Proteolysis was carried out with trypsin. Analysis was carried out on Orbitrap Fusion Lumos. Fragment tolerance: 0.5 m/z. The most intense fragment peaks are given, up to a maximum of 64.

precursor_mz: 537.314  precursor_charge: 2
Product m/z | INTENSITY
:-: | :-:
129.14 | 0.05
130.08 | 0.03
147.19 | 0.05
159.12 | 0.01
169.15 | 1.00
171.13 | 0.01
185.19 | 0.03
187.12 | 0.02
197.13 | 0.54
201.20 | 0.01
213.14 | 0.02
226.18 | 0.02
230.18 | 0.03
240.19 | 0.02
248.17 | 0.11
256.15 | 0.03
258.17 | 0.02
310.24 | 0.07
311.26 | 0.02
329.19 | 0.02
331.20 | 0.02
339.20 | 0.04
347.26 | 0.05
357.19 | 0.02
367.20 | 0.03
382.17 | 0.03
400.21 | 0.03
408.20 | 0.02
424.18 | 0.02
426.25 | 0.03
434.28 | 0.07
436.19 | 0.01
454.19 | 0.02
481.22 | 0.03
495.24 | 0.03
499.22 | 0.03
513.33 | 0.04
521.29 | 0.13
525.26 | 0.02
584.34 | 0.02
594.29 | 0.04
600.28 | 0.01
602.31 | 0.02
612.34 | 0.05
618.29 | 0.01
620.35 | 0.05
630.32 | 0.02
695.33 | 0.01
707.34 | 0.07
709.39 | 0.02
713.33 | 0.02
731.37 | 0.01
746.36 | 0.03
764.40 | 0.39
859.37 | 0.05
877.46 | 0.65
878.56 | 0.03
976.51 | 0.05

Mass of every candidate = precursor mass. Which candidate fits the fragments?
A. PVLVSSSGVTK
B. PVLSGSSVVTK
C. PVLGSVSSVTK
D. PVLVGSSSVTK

PVLGSVSSVTK, labeled C. Matched b and y fragment ions: 8 for A, 11 for B, 14 for C and 10 for D.

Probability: 99%
Peak labels: 147.19 -> y1; 248.17 -> y2; 347.26 -> y3; 434.28 -> y4; 521.29 -> y5; 620.35 -> y6; 707.34 -> y7; 764.40 -> y8; 877.46 -> y9; 976.51 -> y10; 197.13 -> b2; 310.24 -> b3; 367.20 -> b4; 454.19 -> b5; 129.14 -> y1-H2O; 230.18 -> y2-H2O; 329.19 -> y3-H2O; 746.36 -> y8-H2O; 169.15 -> a2; 339.20 -> a4; 426.25 -> a5; 612.34 -> a7; 878.56 -> y9+i